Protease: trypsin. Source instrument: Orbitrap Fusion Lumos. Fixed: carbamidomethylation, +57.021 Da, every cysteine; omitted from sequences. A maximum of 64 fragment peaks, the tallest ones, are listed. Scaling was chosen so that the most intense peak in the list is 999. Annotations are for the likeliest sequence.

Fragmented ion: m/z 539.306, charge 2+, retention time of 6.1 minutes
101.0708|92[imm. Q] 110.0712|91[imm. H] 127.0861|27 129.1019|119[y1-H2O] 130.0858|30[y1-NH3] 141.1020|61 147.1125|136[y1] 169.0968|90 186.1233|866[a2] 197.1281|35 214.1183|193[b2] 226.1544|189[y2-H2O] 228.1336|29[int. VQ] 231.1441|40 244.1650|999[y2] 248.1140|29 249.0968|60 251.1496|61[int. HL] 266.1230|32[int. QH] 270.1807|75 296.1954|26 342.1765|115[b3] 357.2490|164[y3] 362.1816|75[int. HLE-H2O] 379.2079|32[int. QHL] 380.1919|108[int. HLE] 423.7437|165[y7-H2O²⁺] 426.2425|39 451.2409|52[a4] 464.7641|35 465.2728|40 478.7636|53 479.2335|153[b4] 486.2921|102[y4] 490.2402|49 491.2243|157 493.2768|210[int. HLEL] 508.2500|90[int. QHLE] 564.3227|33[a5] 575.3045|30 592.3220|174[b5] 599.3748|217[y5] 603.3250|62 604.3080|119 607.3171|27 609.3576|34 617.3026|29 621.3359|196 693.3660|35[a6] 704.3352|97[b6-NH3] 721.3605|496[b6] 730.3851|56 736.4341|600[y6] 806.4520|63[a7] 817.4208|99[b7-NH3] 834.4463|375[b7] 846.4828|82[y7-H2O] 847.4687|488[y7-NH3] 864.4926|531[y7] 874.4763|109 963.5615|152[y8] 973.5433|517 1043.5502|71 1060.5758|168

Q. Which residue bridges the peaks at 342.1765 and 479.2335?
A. A gap of 137.0570 fits histidine (H), residue mass 137.0589.

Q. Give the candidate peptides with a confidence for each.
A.
  NVQHLELPK, probability 0.99

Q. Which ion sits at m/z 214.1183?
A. m/z 214.1183: b2, the first 2 residues (NV), charge 1+.